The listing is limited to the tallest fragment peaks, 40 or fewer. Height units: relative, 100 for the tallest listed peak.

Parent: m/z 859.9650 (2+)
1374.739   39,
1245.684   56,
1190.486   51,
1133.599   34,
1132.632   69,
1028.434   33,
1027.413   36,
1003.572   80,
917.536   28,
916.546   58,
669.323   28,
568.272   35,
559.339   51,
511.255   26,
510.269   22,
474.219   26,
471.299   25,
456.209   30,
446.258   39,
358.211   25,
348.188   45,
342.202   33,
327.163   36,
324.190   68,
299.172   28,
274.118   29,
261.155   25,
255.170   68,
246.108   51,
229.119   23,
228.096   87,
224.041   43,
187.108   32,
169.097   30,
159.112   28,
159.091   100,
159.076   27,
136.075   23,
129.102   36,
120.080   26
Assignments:
ion	m/z
Imm-F	120.080
y1-H2O	129.102
b2	159.076
internal-SV-CO	159.112
internal-SV-H2O	169.097
internal-SV	187.108
b3-H2O	228.096
internal-VE	229.119
b3	246.108
internal-VEL-H2O	324.190
b4-H2O	327.163
internal-VEL	342.202
internal-PFI	358.211
y4	446.258
b5-H2O	456.209
b5	474.219
y5	559.339
y8	916.546
y9	1003.572
y10	1132.632
y11	1245.684
y12	1374.739
Putative IDs:
* TGSVELESPFILLADK, very strong
PTMs: none | Formula: C78H127N17O26 | Error: +0.9 ppm | Explained intensity: 58% | Bonds covered: 9 of 15 | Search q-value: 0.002 | Observed mass: 1717.915 Da | Cleavage: one end was not made by the enzyme | Order taken from the database: T1-G2, P9-I11, L13-K16

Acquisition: Digestion enzyme: trypsin. Instrument used: Q Exactive HF.